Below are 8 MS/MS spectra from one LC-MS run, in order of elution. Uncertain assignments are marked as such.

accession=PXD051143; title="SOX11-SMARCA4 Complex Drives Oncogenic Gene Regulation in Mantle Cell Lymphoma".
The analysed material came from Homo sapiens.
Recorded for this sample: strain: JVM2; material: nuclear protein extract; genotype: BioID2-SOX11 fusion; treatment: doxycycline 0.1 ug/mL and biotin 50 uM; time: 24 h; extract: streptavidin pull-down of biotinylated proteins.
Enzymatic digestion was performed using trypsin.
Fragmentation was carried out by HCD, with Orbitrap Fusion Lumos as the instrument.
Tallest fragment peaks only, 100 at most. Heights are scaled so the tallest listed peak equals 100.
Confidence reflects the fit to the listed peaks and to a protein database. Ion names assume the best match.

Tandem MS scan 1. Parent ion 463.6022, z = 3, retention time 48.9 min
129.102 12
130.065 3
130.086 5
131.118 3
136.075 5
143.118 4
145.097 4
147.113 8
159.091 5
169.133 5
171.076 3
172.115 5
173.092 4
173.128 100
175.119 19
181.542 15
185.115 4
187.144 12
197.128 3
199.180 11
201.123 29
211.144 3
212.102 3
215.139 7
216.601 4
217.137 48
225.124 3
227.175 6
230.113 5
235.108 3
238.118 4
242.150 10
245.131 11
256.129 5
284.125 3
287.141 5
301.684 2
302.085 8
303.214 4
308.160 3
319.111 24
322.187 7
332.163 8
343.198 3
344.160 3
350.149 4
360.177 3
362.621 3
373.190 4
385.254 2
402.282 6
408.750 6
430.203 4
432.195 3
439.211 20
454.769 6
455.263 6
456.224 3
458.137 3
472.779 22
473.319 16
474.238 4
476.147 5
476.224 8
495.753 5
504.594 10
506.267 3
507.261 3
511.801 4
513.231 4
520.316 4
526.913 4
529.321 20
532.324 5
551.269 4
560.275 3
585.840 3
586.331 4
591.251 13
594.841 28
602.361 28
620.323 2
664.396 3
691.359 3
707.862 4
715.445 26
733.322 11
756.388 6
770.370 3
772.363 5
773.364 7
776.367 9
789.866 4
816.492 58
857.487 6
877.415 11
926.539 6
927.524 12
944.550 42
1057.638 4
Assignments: {"175.12": "y(1)", "303.21": "y(2)", "402.28": "y(3)", "473.32": "y(4)", "602.36": "y(5)", "301.68": "y(5)++", "715.45": "y(6)", "816.49": "y(7)", "408.75": "y(7)++", "944.55": "y(8)", "472.78": "y(8)++", "1057.64": "y(9)", "529.32": "y(9)++", "594.84": "y(10)++", "201.12": "b(2)", "332.16": "b(3)", "385.25": "y(3)-NH3", "926.54": "y(8)-H2O", "927.52": "y(8)-NH3", "520.32": "y(9)-H2O++", "585.84": "y(10)-H2O++", "586.33": "y(10)-NH3++", "173.13": "a(2)", "187.14": "internal-TL-CO", "197.13": "internal-TL-H2O", "212.10": "internal-QT-H2O", "215.14": "internal-TL", "217.14": "internal-LM-CO", "230.11": "internal-QT", "242.15": "internal-IQ", "245.13": "internal-LM", "343.20": "internal-IQT", "373.19": "internal-MIQ", "474.24": "internal-MIQT"}
Sequences that fit:
1. SLMIQTLEAVKR (0.99)
Chemical formula: C60H109N17O18S; Calculated mass: 1387.7857 Da; Species: Homo sapiens; Residues whose order the peaks leave open: S1-L2

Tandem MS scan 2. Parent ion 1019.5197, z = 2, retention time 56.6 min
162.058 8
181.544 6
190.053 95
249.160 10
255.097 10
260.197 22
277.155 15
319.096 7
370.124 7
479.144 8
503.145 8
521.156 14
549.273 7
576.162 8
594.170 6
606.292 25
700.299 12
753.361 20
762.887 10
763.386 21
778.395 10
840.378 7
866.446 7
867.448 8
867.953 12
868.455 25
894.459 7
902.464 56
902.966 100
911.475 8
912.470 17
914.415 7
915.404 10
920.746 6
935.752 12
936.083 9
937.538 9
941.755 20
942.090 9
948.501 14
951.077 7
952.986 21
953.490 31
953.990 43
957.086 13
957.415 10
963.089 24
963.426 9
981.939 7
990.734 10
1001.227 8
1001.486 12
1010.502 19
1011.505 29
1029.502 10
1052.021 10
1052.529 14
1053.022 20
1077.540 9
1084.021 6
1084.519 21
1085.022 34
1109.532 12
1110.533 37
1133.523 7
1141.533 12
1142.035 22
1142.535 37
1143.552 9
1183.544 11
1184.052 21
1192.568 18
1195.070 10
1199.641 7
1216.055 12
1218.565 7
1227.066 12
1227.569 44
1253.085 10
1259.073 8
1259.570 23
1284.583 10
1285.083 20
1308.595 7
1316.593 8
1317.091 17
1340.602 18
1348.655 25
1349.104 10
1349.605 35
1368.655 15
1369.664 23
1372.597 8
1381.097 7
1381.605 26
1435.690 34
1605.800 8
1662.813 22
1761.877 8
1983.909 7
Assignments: {"260.20": "y(2)", "778.40": "y(7)", "948.50": "y(9)", "1077.54": "y(10)", "1192.57": "y(11)", "1348.66": "y(13)", "1435.69": "y(14)", "1605.80": "y(16)", "1662.81": "y(17)", "1761.88": "y(18)", "277.16": "b(2)", "249.16": "a(2)"}
Sequences that fit:
1. YLVGGLSGVDEGLSSTENLK (0.90)
Chemical formula: C88H144N22O33; Calculated mass: 2037.0266 Da; Species: Homo sapiens; Residues whose order the peaks leave open: Y1-L2, G5-L6, G8-V9, G12-L13, S14-N18, L19-K20

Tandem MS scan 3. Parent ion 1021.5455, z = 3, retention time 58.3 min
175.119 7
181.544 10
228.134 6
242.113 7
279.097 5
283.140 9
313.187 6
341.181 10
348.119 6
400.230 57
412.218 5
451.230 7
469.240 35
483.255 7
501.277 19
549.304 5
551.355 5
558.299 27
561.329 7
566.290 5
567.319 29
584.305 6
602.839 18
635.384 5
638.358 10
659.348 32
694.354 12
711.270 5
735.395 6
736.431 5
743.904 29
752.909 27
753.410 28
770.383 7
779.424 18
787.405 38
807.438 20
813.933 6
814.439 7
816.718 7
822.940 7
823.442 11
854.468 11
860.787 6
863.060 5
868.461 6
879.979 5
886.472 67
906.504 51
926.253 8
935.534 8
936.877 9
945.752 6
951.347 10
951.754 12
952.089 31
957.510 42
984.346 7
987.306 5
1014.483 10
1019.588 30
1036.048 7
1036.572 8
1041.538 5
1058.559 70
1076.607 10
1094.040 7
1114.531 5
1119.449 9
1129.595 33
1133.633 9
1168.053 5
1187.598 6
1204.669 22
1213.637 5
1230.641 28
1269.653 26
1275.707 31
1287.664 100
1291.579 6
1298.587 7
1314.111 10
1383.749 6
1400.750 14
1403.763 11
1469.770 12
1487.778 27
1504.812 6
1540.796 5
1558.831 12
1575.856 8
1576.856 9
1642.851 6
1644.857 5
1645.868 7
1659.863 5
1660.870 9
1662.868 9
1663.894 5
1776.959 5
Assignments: {"175.12": "y(1)", "400.23": "y(3)", "501.28": "y(4)", "558.30": "y(5)", "659.35": "y(6)", "787.41": "y(7)", "886.47": "y(8)", "957.51": "y(9)", "1058.56": "y(10)", "1129.60": "y(11)", "1230.64": "y(12)", "1287.66": "y(13)", "1400.75": "y(14)", "1487.78": "y(15)", "1659.86": "y(17)", "242.11": "b(3)", "341.18": "b(4)", "469.24": "b(5)", "566.29": "b(6)", "694.35": "b(7)", "807.44": "b(8)", "906.50": "b(9)", "1019.59": "b(10)", "1076.61": "b(11)", "1133.63": "b(12)", "1204.67": "b(13)", "1275.71": "b(14)", "1403.76": "b(15)", "1504.81": "b(16)", "1575.86": "b(17)", "1662.87": "b(18)", "770.38": "y(7)-NH3", "868.46": "y(8)-H2O", "1041.54": "y(10)-NH3", "1269.65": "y(13)-H2O", "1469.77": "y(15)-H2O", "735.40": "y(15)-H2O++", "1540.80": "y(16)-H2O", "1642.85": "y(17)-NH3", "451.23": "b(5)-H2O", "1644.86": "b(18)-H2O", "313.19": "a(4)", "228.13": "internal-VQ", "551.36": "internal-PQLVL", "1576.86": "b(17) M+1", "1645.87": "b(18)-H2O M+1", "1660.87": "y(17) M+1"}
Sequences that fit:
1. SPGVQPQLVLGGAAQTASLGTATAVQTGTPQR (0.98)
Chemical formula: C130H220N40O45; Calculated mass: 3061.6156 Da; Species: Homo sapiens; Residues whose order the peaks leave open: S1-G3, P30-Q31

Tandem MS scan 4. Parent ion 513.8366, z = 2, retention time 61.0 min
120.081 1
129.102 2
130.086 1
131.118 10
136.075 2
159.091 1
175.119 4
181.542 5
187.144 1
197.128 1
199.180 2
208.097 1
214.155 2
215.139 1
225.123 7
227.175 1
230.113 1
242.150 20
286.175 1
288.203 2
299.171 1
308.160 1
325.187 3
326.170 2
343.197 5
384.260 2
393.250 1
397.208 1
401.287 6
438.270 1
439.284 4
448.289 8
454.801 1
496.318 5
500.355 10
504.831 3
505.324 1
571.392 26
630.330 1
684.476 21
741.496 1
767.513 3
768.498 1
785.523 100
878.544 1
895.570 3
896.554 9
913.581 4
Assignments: {"175.12": "y(1)", "288.20": "y(2)", "401.29": "y(3)", "500.36": "y(4)", "571.39": "y(5)", "684.48": "y(6)", "785.52": "y(7)", "913.58": "y(8)", "242.15": "b(2)", "343.20": "b(3)", "384.26": "y(3)-NH3", "767.51": "y(7)-H2O", "768.50": "y(7)-NH3", "895.57": "y(8)-H2O", "896.55": "y(8)-NH3", "448.29": "y(8)-H2O++", "225.12": "b(2)-NH3", "325.19": "b(3)-H2O", "326.17": "b(3)-NH3", "438.27": "b(4)-H2O", "214.16": "a(2)", "504.83": "p-H2O++", "505.32": "p-NH3++", "187.14": "internal-TL-CO", "197.13": "internal-TL-H2O", "199.18": "internal-LL-CO", "215.14": "internal-TL", "227.18": "internal-LL", "230.11": "internal-QT", "286.18": "internal-TLA"}
Sequences that fit:
1. LQTLAVLLR (0.99)
Chemical formula: C47H87N13O12; Calculated mass: 1025.6597 Da; Species: Homo sapiens; Residues whose order the peaks leave open: none

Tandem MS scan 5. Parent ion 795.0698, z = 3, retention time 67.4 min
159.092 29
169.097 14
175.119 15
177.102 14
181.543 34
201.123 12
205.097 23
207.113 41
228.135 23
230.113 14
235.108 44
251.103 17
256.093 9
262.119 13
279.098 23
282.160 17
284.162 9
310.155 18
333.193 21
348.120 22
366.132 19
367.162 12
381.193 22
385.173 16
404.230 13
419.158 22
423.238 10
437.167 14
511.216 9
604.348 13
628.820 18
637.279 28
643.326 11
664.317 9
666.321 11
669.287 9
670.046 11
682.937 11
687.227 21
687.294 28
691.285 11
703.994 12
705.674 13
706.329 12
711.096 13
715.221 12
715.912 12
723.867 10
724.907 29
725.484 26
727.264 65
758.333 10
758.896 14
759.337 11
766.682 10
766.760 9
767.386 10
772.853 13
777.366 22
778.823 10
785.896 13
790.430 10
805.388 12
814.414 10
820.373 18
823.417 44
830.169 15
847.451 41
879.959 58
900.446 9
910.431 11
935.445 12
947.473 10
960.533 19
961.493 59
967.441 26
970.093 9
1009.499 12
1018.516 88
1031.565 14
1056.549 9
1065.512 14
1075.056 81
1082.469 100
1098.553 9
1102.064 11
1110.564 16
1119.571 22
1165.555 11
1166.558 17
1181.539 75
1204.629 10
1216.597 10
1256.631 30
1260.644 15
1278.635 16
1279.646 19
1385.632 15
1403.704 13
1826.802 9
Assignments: {"175.12": "y(1)", "1018.52": "y(8)", "1119.57": "y(9)", "1256.63": "y(10)", "628.82": "y(10)++", "1403.70": "y(11)", "758.90": "y(12)++", "823.42": "y(13)++", "879.96": "y(14)++", "961.49": "y(15)++", "1075.06": "y(17)++", "1110.56": "y(18)++", "235.11": "b(2)", "814.41": "y(13)-H2O++", "1009.50": "y(16)-H2O++", "1102.06": "y(18)-NH3++", "207.11": "a(2)"}
Sequences that fit:
1. YALNYLELFHTSIEQEKER (0.99)
Chemical formula: C108H163N27O34; Calculated mass: 2382.1856 Da; Species: Homo sapiens; Residues whose order the peaks leave open: L3-N4, S12-E18

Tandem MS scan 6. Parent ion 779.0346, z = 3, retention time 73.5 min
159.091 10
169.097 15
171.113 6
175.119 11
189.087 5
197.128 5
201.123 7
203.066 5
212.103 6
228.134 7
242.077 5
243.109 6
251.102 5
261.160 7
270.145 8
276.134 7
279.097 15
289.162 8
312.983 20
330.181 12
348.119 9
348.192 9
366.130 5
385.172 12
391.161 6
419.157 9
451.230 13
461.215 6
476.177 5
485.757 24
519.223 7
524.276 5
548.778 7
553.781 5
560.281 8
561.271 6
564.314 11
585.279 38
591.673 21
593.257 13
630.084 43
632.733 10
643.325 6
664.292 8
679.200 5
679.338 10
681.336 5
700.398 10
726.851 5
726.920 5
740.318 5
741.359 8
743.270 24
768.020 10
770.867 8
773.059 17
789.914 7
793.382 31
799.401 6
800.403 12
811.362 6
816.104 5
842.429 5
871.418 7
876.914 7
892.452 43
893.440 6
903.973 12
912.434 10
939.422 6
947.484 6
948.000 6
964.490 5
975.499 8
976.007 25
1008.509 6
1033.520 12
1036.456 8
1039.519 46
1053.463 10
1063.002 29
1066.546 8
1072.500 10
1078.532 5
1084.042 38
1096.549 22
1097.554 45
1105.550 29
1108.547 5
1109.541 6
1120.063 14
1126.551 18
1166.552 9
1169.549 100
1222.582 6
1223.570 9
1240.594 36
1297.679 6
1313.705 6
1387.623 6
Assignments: {"270.15": "y(5)++", "799.40": "y(7)", "1072.50": "y(10)", "1169.55": "y(11)", "585.28": "y(11)++", "203.07": "b(2)", "593.26": "b(6)", "664.29": "b(7)", "811.36": "b(8)", "939.42": "b(9)", "1053.46": "b(10)", "1166.55": "b(11)", "201.12": "y(2)-NH3", "348.19": "y(3)-NH3", "1105.55": "y(11)-CH4SO", "242.08": "b(3)-H2O", "476.18": "b(5)-H2O", "461.22": "internal-AFQN"}
Sequences that fit:
1. DSGSFVAFQNIPGSELM[Oxidation]SSFAK (0.90)
Chemical formula: C103H155N25O35S; Calculated mass: 2334.0838 Da; Species: Homo sapiens; Residues whose order the peaks leave open: D1-S2, G3-V6, G13-E15, L16-M17, S18-K22

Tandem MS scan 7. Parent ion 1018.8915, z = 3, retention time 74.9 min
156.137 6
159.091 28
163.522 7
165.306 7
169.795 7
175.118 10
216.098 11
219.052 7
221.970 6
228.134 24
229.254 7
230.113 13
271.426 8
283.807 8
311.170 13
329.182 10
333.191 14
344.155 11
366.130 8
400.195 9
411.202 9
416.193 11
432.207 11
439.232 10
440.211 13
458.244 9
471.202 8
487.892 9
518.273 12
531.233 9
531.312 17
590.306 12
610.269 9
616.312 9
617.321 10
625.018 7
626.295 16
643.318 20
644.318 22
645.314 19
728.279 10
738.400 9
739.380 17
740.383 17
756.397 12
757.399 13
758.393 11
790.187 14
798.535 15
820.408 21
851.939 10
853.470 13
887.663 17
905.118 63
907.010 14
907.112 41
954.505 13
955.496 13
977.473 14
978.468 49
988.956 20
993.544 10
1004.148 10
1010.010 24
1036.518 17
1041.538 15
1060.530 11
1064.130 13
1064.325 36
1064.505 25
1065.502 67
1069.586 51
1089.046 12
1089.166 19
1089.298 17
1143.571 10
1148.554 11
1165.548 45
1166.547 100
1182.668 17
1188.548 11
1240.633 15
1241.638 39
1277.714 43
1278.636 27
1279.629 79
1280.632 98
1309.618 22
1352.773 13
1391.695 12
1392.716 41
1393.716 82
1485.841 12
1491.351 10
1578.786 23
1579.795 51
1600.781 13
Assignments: {"531.31": "y(5)", "1069.59": "y(10)", "1182.67": "y(11)", "1352.77": "y(13)", "1277.71": "y(23)++", "400.20": "b(3)", "851.94": "b(14)++", "993.54": "b(17)++", "159.09": "Imm-W"}
Sequences that fit:
1. VNWTPEINKEHLLQGLLPDVQVPTSVK (0.60)
Probable second peptide in the scan: INTQWLLTSGTTEANAWK, 2+, precursor 1017.52. Ions: b(2) 228.13, b(3) 329.18, y(2) 333.19, y(4) 518.27, b(5) 643.32, b(6) 756.40, y(11) 1165.55, y(12) 1278.64

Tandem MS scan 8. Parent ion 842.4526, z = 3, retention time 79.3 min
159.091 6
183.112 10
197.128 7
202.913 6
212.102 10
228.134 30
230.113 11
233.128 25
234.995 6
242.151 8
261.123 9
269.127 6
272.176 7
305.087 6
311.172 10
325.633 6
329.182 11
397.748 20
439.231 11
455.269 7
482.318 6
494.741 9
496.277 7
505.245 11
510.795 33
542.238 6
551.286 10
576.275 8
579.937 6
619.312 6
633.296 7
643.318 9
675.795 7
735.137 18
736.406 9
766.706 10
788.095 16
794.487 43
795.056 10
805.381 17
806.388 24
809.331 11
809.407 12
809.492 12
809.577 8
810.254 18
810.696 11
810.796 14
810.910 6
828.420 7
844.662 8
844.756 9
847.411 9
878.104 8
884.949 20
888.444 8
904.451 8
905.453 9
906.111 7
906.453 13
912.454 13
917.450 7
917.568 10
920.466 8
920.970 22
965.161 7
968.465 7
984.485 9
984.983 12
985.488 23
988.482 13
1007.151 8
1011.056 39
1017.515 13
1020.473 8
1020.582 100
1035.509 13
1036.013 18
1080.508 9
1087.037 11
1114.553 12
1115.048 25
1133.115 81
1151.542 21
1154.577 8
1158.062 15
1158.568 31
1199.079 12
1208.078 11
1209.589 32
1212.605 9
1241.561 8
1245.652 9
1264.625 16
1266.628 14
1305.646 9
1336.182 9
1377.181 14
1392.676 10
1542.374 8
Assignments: {"794.49": "y(7)", "397.75": "y(7)++", "1020.58": "y(9)", "510.80": "y(9)++", "1011.06": "y(18)++", "1133.12": "y(20)++", "788.10": "y(21)+++", "261.12": "b(2)", "505.25": "b(4)", "1080.51": "b(9)", "1151.54": "b(10)", "1264.63": "b(11)", "1392.68": "b(12)", "233.13": "a(2)", "439.23": "internal-PPFP"}
Sequences that fit:
1. YPPFPSDYLALQLPEPSPLRPK (0.90)
Chemical formula: C121H181N27O32; Calculated mass: 2524.3366 Da; Species: Homo sapiens; Residues whose order the peaks leave open: P3-F4, P5-L9, P14-E15, P16-K22